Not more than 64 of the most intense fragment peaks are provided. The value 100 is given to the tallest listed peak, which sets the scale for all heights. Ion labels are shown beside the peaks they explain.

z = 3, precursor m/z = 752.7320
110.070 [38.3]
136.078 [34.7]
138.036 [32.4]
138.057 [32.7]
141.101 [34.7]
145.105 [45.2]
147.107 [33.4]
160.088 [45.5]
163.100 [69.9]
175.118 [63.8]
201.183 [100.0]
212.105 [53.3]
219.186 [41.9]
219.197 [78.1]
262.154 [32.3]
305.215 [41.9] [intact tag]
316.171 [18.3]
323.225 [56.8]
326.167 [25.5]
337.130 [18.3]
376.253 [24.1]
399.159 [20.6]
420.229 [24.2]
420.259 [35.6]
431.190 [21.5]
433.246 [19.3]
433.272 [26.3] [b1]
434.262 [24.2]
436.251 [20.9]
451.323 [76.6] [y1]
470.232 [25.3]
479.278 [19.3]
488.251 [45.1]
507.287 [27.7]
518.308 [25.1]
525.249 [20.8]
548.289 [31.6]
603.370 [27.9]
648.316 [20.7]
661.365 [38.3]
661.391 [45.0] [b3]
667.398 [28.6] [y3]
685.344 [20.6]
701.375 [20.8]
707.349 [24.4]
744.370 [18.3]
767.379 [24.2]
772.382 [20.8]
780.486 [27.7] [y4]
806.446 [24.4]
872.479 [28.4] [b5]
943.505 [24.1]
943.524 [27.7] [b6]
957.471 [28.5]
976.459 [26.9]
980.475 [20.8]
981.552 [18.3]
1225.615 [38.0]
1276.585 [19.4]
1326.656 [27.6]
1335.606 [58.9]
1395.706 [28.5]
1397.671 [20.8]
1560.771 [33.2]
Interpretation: (+304.21)-QDLPNAMSVSEITDK(+304.21)
Certainty: low, 55%
Runners-up: (+304.21)-QDLPNAM(+15.99)NAAEITDK(+304.21) via the M+1 peak [very low, 35%]

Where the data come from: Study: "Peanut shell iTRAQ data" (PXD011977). The specimen is from Arachis hypogaea. Sample conditions: run type: fraction series; material: shell; extract: high-pH reversed-phase peptide fraction; itraq channels: mixed treatment conditions. Peptides were generated by digestion with trypsin. MS instrument: TripleTOF 5600.